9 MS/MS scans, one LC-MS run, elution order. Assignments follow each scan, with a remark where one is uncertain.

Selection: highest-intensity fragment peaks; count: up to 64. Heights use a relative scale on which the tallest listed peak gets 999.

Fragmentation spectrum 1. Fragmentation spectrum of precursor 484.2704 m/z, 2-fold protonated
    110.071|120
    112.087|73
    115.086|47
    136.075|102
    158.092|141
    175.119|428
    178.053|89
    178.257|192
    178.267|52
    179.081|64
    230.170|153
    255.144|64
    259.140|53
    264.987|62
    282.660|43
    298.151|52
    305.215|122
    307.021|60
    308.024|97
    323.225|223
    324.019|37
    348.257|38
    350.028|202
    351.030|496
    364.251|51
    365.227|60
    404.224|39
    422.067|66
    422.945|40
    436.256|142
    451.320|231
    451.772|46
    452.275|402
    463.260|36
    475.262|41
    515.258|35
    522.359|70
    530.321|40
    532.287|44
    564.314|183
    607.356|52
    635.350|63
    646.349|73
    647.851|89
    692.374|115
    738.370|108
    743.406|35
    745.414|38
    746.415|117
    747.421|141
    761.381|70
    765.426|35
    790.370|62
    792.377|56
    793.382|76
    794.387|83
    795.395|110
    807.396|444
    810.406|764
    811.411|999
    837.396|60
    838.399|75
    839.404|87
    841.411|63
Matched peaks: 175.119 (y1); 404.224 (y4); 475.262 (y5); 532.287 (y6); 436.256 (b1); 564.314 (b3); 635.350 (b4); 158.092 (y1-NH3); 515.258 (y6-NH3); 607.356 (a4); 112.087 (R-NH3 immonium); 305.215 (cleaved tag)
ID: [TMTpro]-MGAAASR [0.90]
Molecular formula: C33[13C]7H71N11[15N]2O12S
Matched intensity: 16%

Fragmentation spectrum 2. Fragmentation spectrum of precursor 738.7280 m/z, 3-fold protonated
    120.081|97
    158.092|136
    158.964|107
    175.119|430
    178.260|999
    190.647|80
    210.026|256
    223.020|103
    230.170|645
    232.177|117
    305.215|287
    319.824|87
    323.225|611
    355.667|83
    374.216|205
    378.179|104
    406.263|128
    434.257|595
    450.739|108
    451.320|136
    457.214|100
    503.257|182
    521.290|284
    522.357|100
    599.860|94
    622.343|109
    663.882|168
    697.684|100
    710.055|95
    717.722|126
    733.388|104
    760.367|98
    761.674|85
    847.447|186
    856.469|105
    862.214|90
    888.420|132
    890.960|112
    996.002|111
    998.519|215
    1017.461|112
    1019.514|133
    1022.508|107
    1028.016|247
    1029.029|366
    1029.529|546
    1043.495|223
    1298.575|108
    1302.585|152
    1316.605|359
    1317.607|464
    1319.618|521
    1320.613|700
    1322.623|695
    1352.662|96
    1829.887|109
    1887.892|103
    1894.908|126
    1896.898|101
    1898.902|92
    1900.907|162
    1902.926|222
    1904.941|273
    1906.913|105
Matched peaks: 175.119 (y1); 374.216 (y3); 503.257 (y4); 888.420 (y7); 1017.461 (y8); 847.447 (y11^2); 890.960 (y12^2); 434.257 (b1); 521.290 (b2); 663.882 (b6^2); 856.469 (b9^2); 158.092 (y1-NH3); 406.263 (a1); 120.081 (F immonium); 305.215 (cleaved tag)
ID: [TMTpro]-ESPFK[TMTpro]EQQEEQAR [0.99]
Molecular formula: C83[13C]14H154N22[15N]4O32
Matched intensity: 23%

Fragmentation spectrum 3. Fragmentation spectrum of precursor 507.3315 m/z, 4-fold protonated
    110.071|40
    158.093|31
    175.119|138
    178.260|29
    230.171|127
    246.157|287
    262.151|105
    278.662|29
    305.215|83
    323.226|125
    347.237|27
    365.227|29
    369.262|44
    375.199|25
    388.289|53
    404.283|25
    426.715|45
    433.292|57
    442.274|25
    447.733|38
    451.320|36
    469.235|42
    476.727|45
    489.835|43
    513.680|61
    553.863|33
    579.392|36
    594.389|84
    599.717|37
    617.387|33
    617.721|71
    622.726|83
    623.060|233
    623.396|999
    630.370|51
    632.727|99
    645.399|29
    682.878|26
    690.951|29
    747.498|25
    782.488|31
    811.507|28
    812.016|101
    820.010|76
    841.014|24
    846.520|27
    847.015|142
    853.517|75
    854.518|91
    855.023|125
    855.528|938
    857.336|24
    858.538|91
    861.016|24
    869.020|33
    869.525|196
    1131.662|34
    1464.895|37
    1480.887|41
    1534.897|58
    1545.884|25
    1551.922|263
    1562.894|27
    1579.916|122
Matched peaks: 175.119 (y1); 246.157 (y2); 375.199 (y3); 645.399 (y8^2); 369.262 (b1^2); 433.292 (b2^2); 489.835 (b3^2); 553.863 (b4^2); 513.680 (b5^3); 594.389 (b7^3); 158.093 (y1-NH3); 305.215 (cleaved tag)
ID: [TMTpro]-K[TMTpro]QIQK[TMTpro]LEAR [0.45] or [TMTpro]-K[TMTpro]QLQK[TMTpro]LEAR [0.45]
I/L variants: identical fragment masses.

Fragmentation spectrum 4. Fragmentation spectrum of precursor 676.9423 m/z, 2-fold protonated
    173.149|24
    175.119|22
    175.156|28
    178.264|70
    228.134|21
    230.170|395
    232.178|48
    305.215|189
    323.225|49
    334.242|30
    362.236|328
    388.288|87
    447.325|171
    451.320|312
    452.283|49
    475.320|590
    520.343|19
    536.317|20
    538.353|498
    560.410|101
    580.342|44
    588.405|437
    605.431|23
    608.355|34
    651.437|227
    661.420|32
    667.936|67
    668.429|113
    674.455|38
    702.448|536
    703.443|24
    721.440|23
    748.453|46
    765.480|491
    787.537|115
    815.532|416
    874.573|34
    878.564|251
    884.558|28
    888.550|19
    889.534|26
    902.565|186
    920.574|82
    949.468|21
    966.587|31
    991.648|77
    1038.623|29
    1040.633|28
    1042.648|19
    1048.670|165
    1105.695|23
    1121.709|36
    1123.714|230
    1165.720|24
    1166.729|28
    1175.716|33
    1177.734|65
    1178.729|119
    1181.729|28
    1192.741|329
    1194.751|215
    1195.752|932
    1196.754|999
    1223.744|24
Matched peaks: 451.320 (y1); 538.353 (y2); 651.437 (y3); 765.480 (y4); 878.564 (y5); 991.648 (y6); 362.236 (b1); 475.320 (b2); 588.405 (b3); 702.448 (b4); 815.532 (b5); 902.565 (b6); 520.343 (y2-H2O); 748.453 (y4-NH3); 884.558 (b6-H2O); 334.242 (a1); 447.325 (a2); 560.410 (a3); 674.455 (a4); 787.537 (a5); 874.573 (a6); 667.936 (precursor-H2O^2); 668.429 (precursor-NH3^2); 228.134 (internal IN); 305.215 (cleaved tag)
ID: [TMTpro]-GLINLSK[TMTpro] [0.99]
Molecular formula: C49[13C]14H111N11[15N]4O16
Matched intensity: 54%

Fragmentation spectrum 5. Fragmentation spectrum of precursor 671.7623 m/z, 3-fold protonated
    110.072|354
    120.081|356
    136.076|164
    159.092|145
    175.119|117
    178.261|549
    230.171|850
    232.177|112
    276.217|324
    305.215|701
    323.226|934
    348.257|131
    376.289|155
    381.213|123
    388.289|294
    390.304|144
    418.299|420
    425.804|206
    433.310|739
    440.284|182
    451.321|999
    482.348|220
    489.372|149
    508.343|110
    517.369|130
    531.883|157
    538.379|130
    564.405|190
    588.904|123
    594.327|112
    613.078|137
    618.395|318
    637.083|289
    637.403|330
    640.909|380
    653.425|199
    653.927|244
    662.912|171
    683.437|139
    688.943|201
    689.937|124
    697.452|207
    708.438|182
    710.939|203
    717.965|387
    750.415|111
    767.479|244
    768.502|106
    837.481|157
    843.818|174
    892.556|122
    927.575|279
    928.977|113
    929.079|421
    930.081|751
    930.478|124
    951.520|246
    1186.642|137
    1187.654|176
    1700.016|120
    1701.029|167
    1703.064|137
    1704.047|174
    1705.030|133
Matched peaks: 451.321 (y1); 637.403 (y2); 708.438 (y3); 837.481 (y4); 951.520 (y5); 418.299 (b1); 425.804 (b2^2); 482.348 (b3^2); 531.883 (b4^2); 588.904 (b5^2); 653.425 (b6^2); 688.943 (b7^2); 433.310 (y1-H2O); 390.304 (a1); 159.092 (W immonium); 305.215 (cleaved tag); 653.927 (b6^2 13C)
ID: [TMTpro]-LK[TMTpro]LVNEAWK[TMTpro] [0.99]
Molecular formula: C76[13C]21H160N16[15N]6O22
Matched intensity: 32%

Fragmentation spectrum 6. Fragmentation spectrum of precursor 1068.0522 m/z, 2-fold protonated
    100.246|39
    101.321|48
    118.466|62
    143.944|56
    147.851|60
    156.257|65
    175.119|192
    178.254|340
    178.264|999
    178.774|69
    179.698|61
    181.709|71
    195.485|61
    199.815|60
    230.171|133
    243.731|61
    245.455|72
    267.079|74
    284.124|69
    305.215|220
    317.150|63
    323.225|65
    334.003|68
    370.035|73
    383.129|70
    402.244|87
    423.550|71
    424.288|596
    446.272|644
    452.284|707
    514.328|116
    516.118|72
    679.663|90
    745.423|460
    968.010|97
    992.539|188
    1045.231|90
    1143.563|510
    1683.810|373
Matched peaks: 175.119 (y1); 446.272 (y4); 745.423 (y7); 1143.563 (y11); 1683.810 (y17); 452.284 (b1); 992.539 (b7); 424.288 (a1); 284.124 (internal EPG); 305.215 (cleaved tag)
ID: [TMTpro]-FPGGLSEPGEDIADTAVR [0.90]
Molecular formula: C87[13C]7H148N22[15N]2O32
Matched intensity: 55%

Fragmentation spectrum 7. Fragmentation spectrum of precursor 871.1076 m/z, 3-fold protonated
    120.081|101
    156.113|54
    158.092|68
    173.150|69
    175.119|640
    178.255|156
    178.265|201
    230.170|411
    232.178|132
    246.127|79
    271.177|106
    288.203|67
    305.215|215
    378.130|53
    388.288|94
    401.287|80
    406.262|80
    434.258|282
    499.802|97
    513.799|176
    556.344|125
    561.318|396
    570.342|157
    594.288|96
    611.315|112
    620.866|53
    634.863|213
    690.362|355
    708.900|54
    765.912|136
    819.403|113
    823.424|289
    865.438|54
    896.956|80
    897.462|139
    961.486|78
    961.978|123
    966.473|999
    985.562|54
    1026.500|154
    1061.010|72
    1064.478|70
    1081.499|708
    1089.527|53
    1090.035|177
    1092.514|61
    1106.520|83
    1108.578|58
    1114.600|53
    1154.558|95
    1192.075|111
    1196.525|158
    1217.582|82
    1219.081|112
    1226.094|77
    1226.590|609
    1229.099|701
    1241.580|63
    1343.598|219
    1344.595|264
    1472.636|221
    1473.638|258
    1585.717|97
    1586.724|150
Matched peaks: 175.119 (y1); 288.203 (y2); 401.287 (y3); 561.318 (y4); 690.362 (y5); 819.403 (y6); 966.473 (y7); 1081.499 (y8); 1196.525 (y9); 1343.598 (y10); 1472.636 (y11); 1585.717 (y12); 1089.527 (y14^2); 434.258 (b1); 594.288 (b2); 513.799 (b3^2); 570.342 (b4^2); 634.863 (b5^2); 765.912 (b7^2); 823.424 (b8^2); 896.956 (b9^2); 961.486 (b10^2); 158.092 (y1-NH3); 271.177 (y2-NH3); 1064.478 (y8-NH3); 406.262 (a1); 865.438 (precursor-NH3^3); 378.130 (internal FDD); 120.081 (F immonium); 305.215 (cleaved tag); 897.462 (b9^2 13C); 1344.595 (y10 13C); 1473.638 (y11 13C); 1586.724 (y12 13C)
ID: [TMTpro]-EC[Carbamidomethyl]K[TMTpro]IEFDDFEEC[Carbamidomethyl]LLR [0.99]
Molecular formula: C102[13C]14H181N23[15N]4O36S2
Matched intensity: 62%

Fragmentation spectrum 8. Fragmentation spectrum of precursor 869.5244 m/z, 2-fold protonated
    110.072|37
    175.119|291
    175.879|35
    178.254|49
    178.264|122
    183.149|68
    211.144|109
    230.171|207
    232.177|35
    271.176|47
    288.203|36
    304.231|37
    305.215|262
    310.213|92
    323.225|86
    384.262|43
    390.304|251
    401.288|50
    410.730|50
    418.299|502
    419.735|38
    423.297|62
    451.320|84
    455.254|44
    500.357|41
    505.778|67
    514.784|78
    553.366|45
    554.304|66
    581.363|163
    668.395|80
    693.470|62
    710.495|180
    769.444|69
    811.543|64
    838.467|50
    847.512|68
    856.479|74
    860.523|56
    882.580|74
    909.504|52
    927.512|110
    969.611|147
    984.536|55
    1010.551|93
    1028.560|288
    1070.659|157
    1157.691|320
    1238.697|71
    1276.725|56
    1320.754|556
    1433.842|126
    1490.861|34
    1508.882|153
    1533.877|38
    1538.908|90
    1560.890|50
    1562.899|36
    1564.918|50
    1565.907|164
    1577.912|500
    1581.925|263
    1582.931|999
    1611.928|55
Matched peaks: 175.119 (y1); 288.203 (y2); 401.288 (y3); 500.357 (y4); 710.495 (y6); 811.543 (y7); 882.580 (y8); 969.611 (y9); 1070.659 (y10); 1157.691 (y11); 1320.754 (y12); 418.299 (b1); 581.363 (b2); 668.395 (b3); 769.444 (b4); 856.479 (b5); 927.512 (b6); 1028.560 (b7); 1238.697 (b9); 271.176 (y2-NH3); 384.262 (y3-NH3); 693.470 (y6-NH3); 838.467 (b5-H2O); 909.504 (b6-H2O); 1010.551 (b7-H2O); 390.304 (a1); 553.366 (a2); 860.523 (precursor-H2O^2); 183.149 (internal PL-CO); 211.144 (internal PL); 310.213 (internal PLV); 423.297 (internal PLVL); 305.215 (cleaved tag)
ID: [TMTpro]-LYSTSATPLVLLR [0.99]
Molecular formula: C74[13C]7H137N17[15N]2O22
Matched intensity: 55%

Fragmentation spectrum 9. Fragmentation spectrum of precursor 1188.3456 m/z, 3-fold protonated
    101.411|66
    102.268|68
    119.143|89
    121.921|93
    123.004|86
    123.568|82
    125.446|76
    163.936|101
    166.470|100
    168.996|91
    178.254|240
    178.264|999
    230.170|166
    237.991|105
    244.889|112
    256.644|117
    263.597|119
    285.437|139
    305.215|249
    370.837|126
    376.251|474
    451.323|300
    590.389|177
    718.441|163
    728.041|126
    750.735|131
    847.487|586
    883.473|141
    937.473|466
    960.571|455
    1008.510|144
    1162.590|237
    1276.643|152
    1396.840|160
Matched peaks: 451.323 (y1); 937.473 (y5); 1008.510 (y6); 1162.590 (y8); 1276.643 (y9); 883.473 (y11^2); 376.251 (b1); 590.389 (b3); 718.441 (b4); 847.487 (b5); 960.571 (b6); 305.215 (cleaved tag)
ID: [TMTpro]-AITQELPSLLGSIGLGK[TMTpro]NPGAPNC[Carbamidomethyl]DK[TMTpro] [0.90]
Molecular formula: C138[13C]21H267N35[15N]6O47S
Matched intensity: 51%

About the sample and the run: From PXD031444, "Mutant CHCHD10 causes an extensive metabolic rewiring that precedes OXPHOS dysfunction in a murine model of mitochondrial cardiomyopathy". The biological material was derived from Mus musculus. Sample conditions: material: heart. The enzyme used for digestion was trypsin. The instrument in this experiment was Orbitrap Fusion Lumos; ions were fragmented by HCD.